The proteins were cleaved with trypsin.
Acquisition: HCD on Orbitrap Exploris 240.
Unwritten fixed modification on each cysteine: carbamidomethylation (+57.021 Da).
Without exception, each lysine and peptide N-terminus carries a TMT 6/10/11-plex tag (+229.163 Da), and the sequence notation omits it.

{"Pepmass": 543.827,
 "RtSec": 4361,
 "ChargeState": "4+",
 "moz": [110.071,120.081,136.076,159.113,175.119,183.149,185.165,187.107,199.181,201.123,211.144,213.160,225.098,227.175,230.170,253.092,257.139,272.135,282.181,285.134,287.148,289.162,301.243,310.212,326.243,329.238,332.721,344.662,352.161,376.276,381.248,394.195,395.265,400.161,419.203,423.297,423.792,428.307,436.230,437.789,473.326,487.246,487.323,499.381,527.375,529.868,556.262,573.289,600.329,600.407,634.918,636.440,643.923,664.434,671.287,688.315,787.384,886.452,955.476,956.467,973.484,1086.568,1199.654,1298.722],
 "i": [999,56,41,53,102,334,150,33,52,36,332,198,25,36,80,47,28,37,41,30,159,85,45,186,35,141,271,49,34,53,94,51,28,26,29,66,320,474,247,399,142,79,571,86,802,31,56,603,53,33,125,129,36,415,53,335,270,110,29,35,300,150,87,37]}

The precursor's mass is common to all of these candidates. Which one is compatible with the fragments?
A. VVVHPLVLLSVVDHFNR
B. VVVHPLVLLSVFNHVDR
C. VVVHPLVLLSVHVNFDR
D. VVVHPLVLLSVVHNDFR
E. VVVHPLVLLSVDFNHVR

A - VVVHPLVLLSVVDHFNR. b and y ions matched to peaks: 26 for A, 20 for B, 20 for C, 22 for D and 20 for E.

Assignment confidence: 0.99
What each peak is: y1 = 175.12 | y2 = 289.16 | y3 = 436.23 | y4 = 573.29 | y4++ = 287.15 | y5 = 688.32 | y5++ = 344.66 | y6 = 787.38 | y6++ = 394.20 | y7 = 886.45 | y8 = 973.48 | y8++ = 487.25 | y9 = 1086.57 | y10 = 1199.65 | y10++ = 600.33 | y11 = 1298.72 | b1 = 329.24 | b2 = 428.31 | b3 = 527.38 | b4 = 664.43 | b4++ = 332.72 | b5++ = 381.25 | b6++ = 437.79 | b7++ = 487.32 | b9++ = 600.41 | b10++ = 643.92 | y2-NH3 = 272.14 | y3-NH3 = 419.20 | y4-NH3 = 556.26 | y5-NH3 = 671.29 | y8-H2O = 955.48 | y8-NH3 = 956.47 | b10-H2O++ = 634.92 | a1 = 301.24 | a3 = 499.38 | a4 = 636.44 | internal SV-CO = 159.11 | internal PL-CO = 183.15 | internal LV-CO = 185.17 | internal SV = 187.11 | internal LL-CO = 199.18 | internal LS = 201.12 | internal PL = 211.14 | internal LV = 213.16 | internal DH-CO = 225.10 | internal LL = 227.18 | internal DH = 253.09 | internal HF-CO = 257.14 | internal HF = 285.13 | internal PLV = 310.21 | internal LVL = 326.24 | internal VDH = 352.16 | internal DHF = 400.16 | internal PLVL = 423.30 | imm. H = 110.07 | imm. F = 120.08 | whole tag = 230.17